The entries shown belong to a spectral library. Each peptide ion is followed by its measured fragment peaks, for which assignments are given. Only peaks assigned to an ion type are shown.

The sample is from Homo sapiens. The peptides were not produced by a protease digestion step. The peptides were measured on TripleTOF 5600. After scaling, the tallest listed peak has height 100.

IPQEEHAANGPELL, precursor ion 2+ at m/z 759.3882
245.187 33 y2
453.262 41 y4-H2O
628.774 26 b12-NH3++
637.293 45 b12++
642.354 24 y6
693.838 18 b13++
734.348 25 b6
805.396 28 b7
876.417 31 b8
990.477 58 b9
1047.486 100 b10
1273.589 53 b12
1368.676 19 b13-H2O
1386.660 11 b13
Est. probability: 99%